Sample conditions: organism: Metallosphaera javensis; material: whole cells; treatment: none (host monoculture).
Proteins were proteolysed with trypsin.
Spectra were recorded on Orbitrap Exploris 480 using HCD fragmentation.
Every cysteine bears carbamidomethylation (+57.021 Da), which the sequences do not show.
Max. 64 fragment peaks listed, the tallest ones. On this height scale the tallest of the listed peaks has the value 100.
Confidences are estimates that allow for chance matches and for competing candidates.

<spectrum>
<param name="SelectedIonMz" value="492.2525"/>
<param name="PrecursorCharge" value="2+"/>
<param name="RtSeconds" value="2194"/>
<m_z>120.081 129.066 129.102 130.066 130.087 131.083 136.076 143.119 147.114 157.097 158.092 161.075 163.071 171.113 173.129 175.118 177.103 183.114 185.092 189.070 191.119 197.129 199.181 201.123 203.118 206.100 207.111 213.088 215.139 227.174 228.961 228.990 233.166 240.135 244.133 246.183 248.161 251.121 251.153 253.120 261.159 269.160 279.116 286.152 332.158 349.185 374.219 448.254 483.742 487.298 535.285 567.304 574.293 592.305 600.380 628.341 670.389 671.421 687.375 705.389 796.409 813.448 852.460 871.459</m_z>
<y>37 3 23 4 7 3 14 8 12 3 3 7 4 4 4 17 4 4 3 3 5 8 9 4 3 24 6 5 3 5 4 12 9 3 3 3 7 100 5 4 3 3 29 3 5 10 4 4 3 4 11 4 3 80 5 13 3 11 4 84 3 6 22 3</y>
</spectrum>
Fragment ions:
F immonium 120.081
internal-LG-28 143.119
y(1)-17 158.092
internal-LG 171.113
y(1) 175.118
internal-FL-28 233.166
a(2) 251.121
internal-FL 261.159
b(2) 279.116
y(3)-17 332.158
y(3) 349.185
y(4) 448.254
p-17^2+ 483.742
y(5) 535.285
y(6)-18 574.293
y(6) 592.305
y(7)-18 687.375
y(7) 705.389
y(8) 852.460
Leading candidate: MFLGSVSSR
Match confidence: secure, 99%
Runners-up: nothing close
PTMs: none | Chemical formula: C42H70N12O13S | Monoisotopic mass: 982.4906 Da | Precursor error: -0.2 ppm | Matched intensity: 61% | Precursor neutral mass: 982.490 Da | Order not fixed by the main ion series: none